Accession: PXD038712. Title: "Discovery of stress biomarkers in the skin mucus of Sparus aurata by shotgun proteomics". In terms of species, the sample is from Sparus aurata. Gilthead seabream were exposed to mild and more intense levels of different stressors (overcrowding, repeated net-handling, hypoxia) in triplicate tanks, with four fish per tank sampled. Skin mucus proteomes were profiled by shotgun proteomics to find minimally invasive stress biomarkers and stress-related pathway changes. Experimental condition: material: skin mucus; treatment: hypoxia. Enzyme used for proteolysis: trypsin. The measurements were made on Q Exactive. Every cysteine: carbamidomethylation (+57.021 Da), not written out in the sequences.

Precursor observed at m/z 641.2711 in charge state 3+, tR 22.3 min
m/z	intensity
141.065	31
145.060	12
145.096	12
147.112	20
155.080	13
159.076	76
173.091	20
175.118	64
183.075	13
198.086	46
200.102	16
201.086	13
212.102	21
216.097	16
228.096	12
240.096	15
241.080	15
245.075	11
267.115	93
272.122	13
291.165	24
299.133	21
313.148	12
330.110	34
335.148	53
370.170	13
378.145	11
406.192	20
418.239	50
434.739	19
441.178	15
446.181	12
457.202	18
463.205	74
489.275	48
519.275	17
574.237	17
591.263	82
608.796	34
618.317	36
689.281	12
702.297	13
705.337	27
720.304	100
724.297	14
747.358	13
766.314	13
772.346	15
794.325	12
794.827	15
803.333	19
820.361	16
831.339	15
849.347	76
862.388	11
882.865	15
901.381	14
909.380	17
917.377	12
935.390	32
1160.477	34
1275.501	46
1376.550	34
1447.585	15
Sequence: SQTM(+15.99)EGLSGNCPATHCR
Estimated confidence: highly likely
Modifications: oxidation on M4
Calculated monoisotopic mass: 1920.7877 Da
Error: +2.0 ppm
Intensity explained: 15%
Bond coverage: 4 of 16
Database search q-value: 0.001
Organism: Sparus aurata
Order not shown by the fragments: S1-Q2, M4-H15
Fragment assignments: y1+ at 175.118 | y2+ at 335.148 | b2-H2O+ at 198.086 | b3-H2O+ at 299.133 | y14++ at 803.333 | b2+ at 216.097 | b15++ iso1 at 794.827 | b15++ at 794.325 | y3-NH3++ at 228.096
Further peaks fit a co-eluting peptide: KQEEAEGEADKTEEQDEEAGSVR (4+), giving y4+ at 418.239 | y5+ at 489.275 | y6+ at 618.317 | y7+ at 747.358 | b7+ at 772.346 | y8+ at 862.388 | b8+ at 901.381